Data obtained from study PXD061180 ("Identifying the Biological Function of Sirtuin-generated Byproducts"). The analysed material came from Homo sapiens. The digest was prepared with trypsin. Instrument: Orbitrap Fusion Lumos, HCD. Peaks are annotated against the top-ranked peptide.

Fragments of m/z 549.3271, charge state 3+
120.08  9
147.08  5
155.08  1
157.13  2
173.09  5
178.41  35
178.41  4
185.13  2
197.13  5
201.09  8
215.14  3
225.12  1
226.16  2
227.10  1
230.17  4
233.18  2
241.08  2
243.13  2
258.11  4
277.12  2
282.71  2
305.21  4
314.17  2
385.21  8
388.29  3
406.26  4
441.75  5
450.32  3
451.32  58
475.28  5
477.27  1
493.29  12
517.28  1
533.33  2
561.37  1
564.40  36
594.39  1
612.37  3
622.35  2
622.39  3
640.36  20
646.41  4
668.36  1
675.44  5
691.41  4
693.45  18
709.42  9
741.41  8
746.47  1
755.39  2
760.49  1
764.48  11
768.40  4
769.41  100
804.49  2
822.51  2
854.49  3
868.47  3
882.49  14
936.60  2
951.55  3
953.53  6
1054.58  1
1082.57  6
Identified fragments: {"y1": 451.32, "y1(2+)": 226.16, "y2": 564.40, "y2(2+)": 282.71, "y3": 693.45, "y4": 764.48, "b1": 406.26, "b2": 493.29, "b3": 640.36, "b4": 769.41, "b5": 882.49, "b6": 953.53, "b7": 1082.57, "y3-H2O": 675.44, "y4-H2O": 746.47, "b2-H2O": 475.28, "b3-H2O": 622.35, "a3": 612.37, "a4": 741.41, "a5": 854.49, "a7": 1054.58, "internal IA-CO": 157.13, "internal AE-CO": 173.09, "internal IA": 185.13, "internal AE": 201.09, "internal EI-CO": 215.14, "internal EI-H2O": 225.12, "internal EI": 243.13, "internal FE": 277.12, "internal EIA": 314.17, "imm F": 120.08, "whole tag": 305.21}
Assignment: [TMTpro]-TSFEIAELK[TMTpro]
P(correct): 99%
PTMs: a TMTpro tag on the N-terminus and a TMTpro tag on K9 | Theoretical neutral mass: 1644.9584 Da | Precursor mass error: +0.7 ppm | Matched intensity: 74% | Backbone bonds with an ion: 8 of 8 | Organism: Homo sapiens | Measured neutral mass: 1644.959 Da